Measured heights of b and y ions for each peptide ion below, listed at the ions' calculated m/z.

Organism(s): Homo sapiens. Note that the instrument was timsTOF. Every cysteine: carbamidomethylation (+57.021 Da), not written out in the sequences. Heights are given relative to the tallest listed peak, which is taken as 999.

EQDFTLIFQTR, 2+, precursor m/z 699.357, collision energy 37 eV
373.135 537 b(3)
404.225 500 y(3)
551.294 999 y(4)
621.251 456 b(5)
664.378 69 y(5)
734.336 531 b(6)
777.462 731 y(6)
878.509 150 y(7)
1025.578 325 y(8)
1140.605 456 y(9)

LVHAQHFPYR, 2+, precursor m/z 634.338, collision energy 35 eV
338.182 884 y(2)
350.219 999 b(3)
549.314 173 b(5)
582.303 692 y(4)
847.421 807 y(6)
918.458 442 y(7)
1055.517 596 y(8)

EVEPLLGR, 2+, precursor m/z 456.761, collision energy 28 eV
229.118 162 b(2)
232.140 281 y(2)
345.224 133 y(3)
458.309 213 y(4)
555.361 999 y(5)
684.404 750 y(6)
783.472 100 y(7)

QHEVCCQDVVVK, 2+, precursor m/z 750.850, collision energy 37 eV
345.250 752 y(3)
395.167 679 b(3)
494.236 587 b(4)
559.345 999 y(5)
687.404 989 y(6)
1007.465 741 y(8)
1106.533 247 y(9)
1255.519 741 b(10)

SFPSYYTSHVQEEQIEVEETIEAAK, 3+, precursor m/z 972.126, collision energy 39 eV
418.230 999 y(4)
582.256 220 b(5)
745.319 100 b(6)
761.404 689 y(7)
809.396 789 y(14)++
890.447 539 y(8)
933.399 839 b(8)
989.515 460 y(9)
1118.558 789 y(10)
1349.114 559 b(23)++

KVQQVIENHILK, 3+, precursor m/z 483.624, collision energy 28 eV
260.197 650 y(2)
356.229 999 b(3)
373.281 523 y(3)
484.288 507 b(4)
510.340 896 y(4)
538.796 547 b(9)++
583.356 999 b(5)
611.351 349 y(10)++
624.383 357 y(5)
753.425 642 y(6)
866.509 602 y(7)
939.526 325 b(8)
965.578 333 y(8)

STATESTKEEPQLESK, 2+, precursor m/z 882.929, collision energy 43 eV
234.145 285 y(2)
363.187 526 y(3)
476.271 999 y(4)
604.330 366 y(5)
701.383 482 y(6)
830.425 598 y(7)
935.432 705 b(9)
959.468 473 y(8)
1064.474 642 b(10)
1275.643 98 y(11)

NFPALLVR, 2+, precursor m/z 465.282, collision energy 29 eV
274.187 301 y(2)
359.171 235 b(3)
387.271 235 y(3)
500.355 108 y(4)
571.393 39 y(5)
668.445 999 y(6)

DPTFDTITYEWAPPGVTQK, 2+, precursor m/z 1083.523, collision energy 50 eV
213.087 682 b(2)
376.219 745 y(3)
461.203 516 b(4)
532.309 500 y(5)
576.230 476 b(5)
677.278 999 b(6)
726.414 436 y(7)
790.362 389 b(7)
797.452 87 y(8)
983.531 507 y(9)
1275.637 539 y(11)
1376.684 516 y(12)

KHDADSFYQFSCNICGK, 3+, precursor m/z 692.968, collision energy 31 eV
364.165 999 y(3)
401.180 905 b(7)++
452.225 546 b(4)
477.249 656 y(4)
493.215 944 y(8)++
546.741 851 b(9)++
557.244 609 y(9)++
567.252 437 b(5)
591.292 476 y(5)
620.275 343 b(10)++
654.284 585 b(6)
663.791 640 b(11)++
751.323 968 y(6)
801.353 429 b(7)
813.340 687 y(13)++
838.355 570 y(7)
937.385 421 b(15)++
964.416 468 b(8)
985.423 515 y(8)
1092.474 172 b(9)
1113.482 70 y(9)
1276.545 866 y(10)

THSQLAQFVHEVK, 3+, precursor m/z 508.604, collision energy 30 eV
375.224 72 y(3)
454.204 999 b(4)
512.283 836 y(4)
567.289 758 b(5)
575.294 718 b(10)++
611.351 692 y(5)
638.326 274 b(6)
639.815 444 b(11)++
643.349 685 y(11)++
758.420 438 y(6)
766.384 934 b(7)
886.478 464 y(7)
913.453 320 b(8)
957.515 268 y(8)

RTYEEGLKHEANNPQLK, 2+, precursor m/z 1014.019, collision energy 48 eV
485.308 999 y(4)
679.305 775 b(5)
977.505 552 b(8)
1050.533 790 y(9)
1428.687 134 b(12)

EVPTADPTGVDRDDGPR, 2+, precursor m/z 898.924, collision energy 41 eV
175.119 579 y(1)
329.193 672 y(3)
427.219 596 b(4)
444.220 999 y(4)
613.283 529 b(6)
1353.628 76 b(13)